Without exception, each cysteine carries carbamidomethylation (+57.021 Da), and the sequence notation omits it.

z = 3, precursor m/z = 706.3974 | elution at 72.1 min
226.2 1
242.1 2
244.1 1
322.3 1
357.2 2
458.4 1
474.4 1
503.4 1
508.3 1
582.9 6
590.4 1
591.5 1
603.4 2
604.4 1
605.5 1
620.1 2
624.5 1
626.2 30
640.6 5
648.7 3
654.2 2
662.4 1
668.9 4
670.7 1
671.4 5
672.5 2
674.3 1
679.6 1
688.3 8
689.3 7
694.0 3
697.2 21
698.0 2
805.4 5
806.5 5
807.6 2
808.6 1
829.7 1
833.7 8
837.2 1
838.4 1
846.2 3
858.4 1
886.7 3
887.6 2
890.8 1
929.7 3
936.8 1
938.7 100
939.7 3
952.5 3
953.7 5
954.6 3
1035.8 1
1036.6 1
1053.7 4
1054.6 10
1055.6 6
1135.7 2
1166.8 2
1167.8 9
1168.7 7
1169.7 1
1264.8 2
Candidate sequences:
1. IKPIGTLDDGRLELVHNAR, probability 99%
Theoretical neutral mass: 2116.1753 Da
Bond coverage: 5 of 18
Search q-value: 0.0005
Protein: DegV domain-containing protein SAV1425 (SAV1425, P67370)
Location: 184-202
Taxon: Staphylococcus aureus
Neutral mass: 2116.170 Da
Order taken from the database: P3-I4, G5-D9, G10-R11, L12-R19
Matched peaks: y17++ = 938.7, y17+++ = 626.2, y15++ = 833.7, y10++ = 582.9, b9+ = 953.7, y18+++ = 668.9, y17-H2O++ = 929.7, b9+ M+1 = 954.6, b11+ = 1166.8

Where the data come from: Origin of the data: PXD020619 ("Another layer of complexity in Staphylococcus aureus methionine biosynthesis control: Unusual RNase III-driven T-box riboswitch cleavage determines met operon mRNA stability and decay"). The material is from Staphylococcus aureus subsp. aureus str. Newman. The protein sample was treated with trypsin for digestion. Precursor fragmentation: CID. Fragments were measured at unit resolution, so match them within 0.5 m/z.